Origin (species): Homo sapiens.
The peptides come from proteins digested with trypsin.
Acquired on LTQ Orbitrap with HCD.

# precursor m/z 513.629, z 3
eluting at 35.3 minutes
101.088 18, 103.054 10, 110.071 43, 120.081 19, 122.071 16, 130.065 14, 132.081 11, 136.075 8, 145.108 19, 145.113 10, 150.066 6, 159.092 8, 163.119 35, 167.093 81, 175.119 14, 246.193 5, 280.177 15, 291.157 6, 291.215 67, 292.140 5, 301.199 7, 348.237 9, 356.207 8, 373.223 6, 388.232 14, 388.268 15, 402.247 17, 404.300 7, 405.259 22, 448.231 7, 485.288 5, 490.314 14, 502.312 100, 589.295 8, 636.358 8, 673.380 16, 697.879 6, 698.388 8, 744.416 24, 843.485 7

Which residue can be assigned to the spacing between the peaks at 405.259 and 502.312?
Observed difference: 97.053. Matching residue: proline (P). Residue mass: 97.053.

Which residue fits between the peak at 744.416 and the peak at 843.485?
Subtraction gives 99.069, which matches the residue mass of valine (V) (99.068).

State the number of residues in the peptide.
The peptide is 11 residues long.

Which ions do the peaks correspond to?
291.215 y1
405.259 y2
502.312 y3
673.380 b5
744.416 b6
843.485 b7
388.232 y2-NH3
485.288 y3-NH3
356.207 b3-H2O
292.140 int(H(cam)P)
110.071 immonium H
159.092 immonium W

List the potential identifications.
(itraq4)-AGTWLAVH(cam)PNK(itraq4) (0.90)

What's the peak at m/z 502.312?
Peak m/z 502.312 -> y3: the last 3 residues (PNK), charge 1+.

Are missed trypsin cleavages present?
It has none.

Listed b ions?
b5, b6 and b7.

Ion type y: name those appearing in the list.
y1, y2 and y3.